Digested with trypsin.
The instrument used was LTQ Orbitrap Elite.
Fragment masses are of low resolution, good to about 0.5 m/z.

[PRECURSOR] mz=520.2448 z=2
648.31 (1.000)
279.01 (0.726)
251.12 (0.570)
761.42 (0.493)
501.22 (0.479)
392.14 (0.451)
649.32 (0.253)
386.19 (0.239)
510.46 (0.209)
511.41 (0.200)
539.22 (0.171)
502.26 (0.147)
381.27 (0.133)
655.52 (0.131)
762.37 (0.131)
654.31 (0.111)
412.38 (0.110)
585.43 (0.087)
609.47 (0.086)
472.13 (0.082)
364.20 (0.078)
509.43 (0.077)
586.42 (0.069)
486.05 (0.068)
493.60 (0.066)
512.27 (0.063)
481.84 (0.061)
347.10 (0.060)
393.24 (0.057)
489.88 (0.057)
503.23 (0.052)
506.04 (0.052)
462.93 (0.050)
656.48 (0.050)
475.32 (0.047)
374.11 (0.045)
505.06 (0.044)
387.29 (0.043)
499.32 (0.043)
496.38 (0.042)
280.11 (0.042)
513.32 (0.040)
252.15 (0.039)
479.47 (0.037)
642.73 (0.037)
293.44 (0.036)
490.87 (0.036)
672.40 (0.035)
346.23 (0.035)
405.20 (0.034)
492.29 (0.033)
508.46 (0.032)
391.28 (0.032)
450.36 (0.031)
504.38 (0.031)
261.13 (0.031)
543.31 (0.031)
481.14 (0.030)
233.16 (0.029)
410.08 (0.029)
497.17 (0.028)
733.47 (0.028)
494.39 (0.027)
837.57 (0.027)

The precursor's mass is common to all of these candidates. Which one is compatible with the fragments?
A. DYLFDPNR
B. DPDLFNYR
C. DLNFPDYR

Option A.

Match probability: 0.99
Peak labels:
  251.12 a2
  261.13 b2-H2O
  279.01 b2
  364.20 a3
  374.11 b3-H2O
  381.27 y6²⁺
  386.19 y3
  387.29 y3 13C
  392.14 b3
  393.24 b3 13C
  501.22 y4
  502.26 y4 13C
  539.22 b4
  648.31 y5
  649.32 y5 13C
  654.31 b5
  761.42 y6
  762.37 y6 13C